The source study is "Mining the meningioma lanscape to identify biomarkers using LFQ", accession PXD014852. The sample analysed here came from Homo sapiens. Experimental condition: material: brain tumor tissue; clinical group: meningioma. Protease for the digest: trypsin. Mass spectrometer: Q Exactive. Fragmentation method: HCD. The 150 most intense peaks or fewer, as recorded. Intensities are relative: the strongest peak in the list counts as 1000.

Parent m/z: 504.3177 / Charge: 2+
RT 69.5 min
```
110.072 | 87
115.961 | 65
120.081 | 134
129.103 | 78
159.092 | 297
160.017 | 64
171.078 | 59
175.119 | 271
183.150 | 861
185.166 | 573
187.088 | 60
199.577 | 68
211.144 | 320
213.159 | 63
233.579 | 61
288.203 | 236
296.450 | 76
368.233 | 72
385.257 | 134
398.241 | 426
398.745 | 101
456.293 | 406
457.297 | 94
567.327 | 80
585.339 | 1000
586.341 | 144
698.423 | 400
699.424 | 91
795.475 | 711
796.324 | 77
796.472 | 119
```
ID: VLPIEAPIR
Posterior probability: 99%
Lower-ranked matches: nothing close
Modified residues: none
Theoretical neutral mass: 1006.6175 Da
Share of listed intensity explained: 84%
Protein match: Cytochrome c oxidase subunit 2 (MT-CO2, P00403)
Order taken from the database: V1-L2
Peak identities: 175.12 y1, 183.15 int LP-28, 185.17 a2, 211.14 int LP, 213.16 b2, 288.20 y2, 368.23 y3-17, 385.26 y3, 398.24 y7^2, 398.75 y7^2+i, 456.29 y4, 457.30 y4+i, 567.33 y5-18, 585.34 y5, 586.34 y5+i, 698.42 y6, 699.42 y6+i, 795.48 y7, 796.47 y7+i